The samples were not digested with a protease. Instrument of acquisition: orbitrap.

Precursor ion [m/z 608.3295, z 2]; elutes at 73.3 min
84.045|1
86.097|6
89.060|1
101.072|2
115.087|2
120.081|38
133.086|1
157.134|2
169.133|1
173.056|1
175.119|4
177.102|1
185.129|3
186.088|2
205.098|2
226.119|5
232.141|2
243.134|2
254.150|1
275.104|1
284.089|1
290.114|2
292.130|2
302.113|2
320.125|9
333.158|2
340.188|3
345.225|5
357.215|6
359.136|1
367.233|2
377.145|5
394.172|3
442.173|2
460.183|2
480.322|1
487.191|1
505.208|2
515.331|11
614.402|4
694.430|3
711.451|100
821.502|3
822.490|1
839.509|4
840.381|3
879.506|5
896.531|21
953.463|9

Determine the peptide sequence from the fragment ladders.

The 2+ precursor at m/z 608.3295 corresponds to a neutral mass of 1214.644 Da.

The y-ion series, read from the C-terminus, with a start of 19.018 (water plus a proton):
y1 175.119: +156.101 = R
y2 232.141: +57.022 = G
y3 345.225: +113.084 = L/I
y5 515.331: +170.106 = a gap consistent with A + V, or G + L/I
y6 614.402: +99.071 = V
y7 711.451: +97.049 = P
y8 839.509: +128.058 = Q
y9 896.531: +57.022 = G
Subtract the last y ion from the whole peptide (MH+): 319.12 = a gap that this step does not resolve

Stepping through the b ions from the N-terminus, beginning from a proton (1.007):
b2 173.056: +172.049 = a gap consistent with D + G
b3 320.125: +147.069 = F
b4 377.145: +57.020 = G
b5 505.208: +128.063 = Q

Combined: [172.049]FGQPV[170.106]LGR. These steps give only the mass of each gap. L = Leu or Ile.

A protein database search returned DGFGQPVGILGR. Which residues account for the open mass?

DG weighs 172.048, for the gap of 172.049.
GI weighs 170.106, for the gap of 170.106.
Whole peptide: calculated 1214.641 Da, measured 1214.644.

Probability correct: 0.99
Identified fragments:
ion	m/z
Imm-Q-NH3	84.045
Imm-L/I	86.097
Imm-Q	101.072
Imm-F	120.081
b2	173.056
y1	175.119
internal GF-CO	177.102
internal GQ	186.088
internal GF	205.098
internal QP	226.119
y2	232.141
internal PVG	254.150
a3	292.130
b3-H2O	302.113
b3	320.125
internal FGQ	333.158
y3	345.225
b4-H2O	359.136
internal PVGI	367.233
b4	377.145
internal PVGIL	480.322
b5-H2O	487.191
b5	505.208
y5	515.331
y6	614.402
y7-NH3	694.430
y7	711.451
y8-NH3	822.490
y8	839.509
y9-NH3	879.506
y9	896.531